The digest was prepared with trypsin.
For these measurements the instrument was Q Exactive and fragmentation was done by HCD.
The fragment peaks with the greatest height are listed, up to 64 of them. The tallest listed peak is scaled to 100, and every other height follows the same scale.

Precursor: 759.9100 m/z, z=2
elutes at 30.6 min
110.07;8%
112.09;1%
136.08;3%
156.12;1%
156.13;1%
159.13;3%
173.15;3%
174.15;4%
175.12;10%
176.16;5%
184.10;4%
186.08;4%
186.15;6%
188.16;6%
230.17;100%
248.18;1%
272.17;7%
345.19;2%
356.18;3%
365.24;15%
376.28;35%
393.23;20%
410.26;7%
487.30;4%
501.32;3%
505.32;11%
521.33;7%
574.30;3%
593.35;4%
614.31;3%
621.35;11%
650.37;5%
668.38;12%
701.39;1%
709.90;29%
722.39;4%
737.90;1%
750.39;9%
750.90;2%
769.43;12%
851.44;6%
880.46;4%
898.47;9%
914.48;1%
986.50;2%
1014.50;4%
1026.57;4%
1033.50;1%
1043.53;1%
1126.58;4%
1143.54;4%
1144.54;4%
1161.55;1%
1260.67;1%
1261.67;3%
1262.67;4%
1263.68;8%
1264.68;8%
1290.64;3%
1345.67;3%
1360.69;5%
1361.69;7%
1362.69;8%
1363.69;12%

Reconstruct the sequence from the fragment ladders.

Charge 2+ and m/z 759.9100 put the neutral mass of the precursor at 1517.805 Da.

y ladder from the C-terminus, baseline water + proton = 19.018:
y1 376.28: +357.26 = K(+229.16)
y2 505.32: +129.04 = E
y3 668.38: +163.06 = Y
y4 769.43: +101.05 = T
y5 898.47: +129.04 = E
y? 1126.58: +228.11 = a mass that would fit D + L/I, or E + V, or M + P
From the final y ion to the whole peptide (MH+): 392.23 = Y with the terminal +229.16

b ions: N-terminus first, starting mass one proton (1.007):
b1 393.23: +392.22 = Y with the terminal +229.16
b? 621.35: +228.12 = a mass that would fit D + L/I, or E + V
b? 750.39: +129.04 = E
b? 851.44: +101.05 = T
b? 1014.50: +163.06 = Y
b? 1143.54: +129.04 = E
The whole peptide (MH+ - H2O) lies 357.26 above the last b ion, matching K(+229.16)

That gives [+229.1629]-Y[gap 228.12]ETYEK[+229.1629]; these steps do not settle the rest.

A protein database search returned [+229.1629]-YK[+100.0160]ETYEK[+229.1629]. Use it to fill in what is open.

K[+100.0160] weighs 228.111, for the gap of 228.12.
The peptide's calculated mass is 1517.802 Da.

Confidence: 90%
Explained peaks:
mz,ion
230.17,tag ion
376.28,y1
393.23,b1
365.24,a1
769.43,y4
668.38,y3
505.32,y2
621.35,b2
750.39,b3
898.47,y5
851.44,b4
650.37,y3-H2O
1014.50,b5
1126.58,y6
593.35,a2
1144.54,b6 isotope
1143.54,b6
722.39,a3
880.46,y5-H2O
136.08,Y immonium
986.50,a5
750.90,parent-H2O²⁺